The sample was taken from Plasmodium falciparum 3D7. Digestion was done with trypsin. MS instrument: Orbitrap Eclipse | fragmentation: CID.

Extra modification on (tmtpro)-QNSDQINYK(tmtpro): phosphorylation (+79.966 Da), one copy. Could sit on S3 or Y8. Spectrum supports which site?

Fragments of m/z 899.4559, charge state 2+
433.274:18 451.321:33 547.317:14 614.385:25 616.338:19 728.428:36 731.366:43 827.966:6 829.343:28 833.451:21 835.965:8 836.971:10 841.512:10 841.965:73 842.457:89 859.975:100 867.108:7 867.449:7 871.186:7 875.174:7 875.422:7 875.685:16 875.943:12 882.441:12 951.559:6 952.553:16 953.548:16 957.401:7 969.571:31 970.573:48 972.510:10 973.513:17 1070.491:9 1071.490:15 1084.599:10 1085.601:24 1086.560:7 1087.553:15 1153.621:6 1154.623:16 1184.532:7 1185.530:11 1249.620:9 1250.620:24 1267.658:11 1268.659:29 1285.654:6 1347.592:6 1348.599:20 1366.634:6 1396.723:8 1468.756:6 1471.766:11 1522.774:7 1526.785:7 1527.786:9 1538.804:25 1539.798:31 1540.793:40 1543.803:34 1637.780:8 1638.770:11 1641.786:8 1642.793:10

The site turns out to be S3: (tmtpro)-QNS(ph)DQINYK(tmtpro). It is S3, and not Y8, that fits y3 at 728.428, b4 at 829.343 and y5 at 969.571.

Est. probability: 0.99
Fragment ions: 451.321 y1, 614.385 y2, 728.428 y3, 841.512 y4, 969.571 y5, 1084.599 y6, 433.274 b1, 547.317 b2, 829.343 b4, 957.401 b5, 1070.491 b6, 1184.532 b7, 1347.592 b8, 952.553 y5-NH3, 1153.621 y7-H3PO4, 1267.658 y8-H3PO4, 616.338 b3-H3PO4, 731.366 b4-H3PO4, 972.510 b6-H3PO4, 1086.560 b7-H3PO4, 1249.620 b8-H3PO4, 953.548 y5-NH3 iso1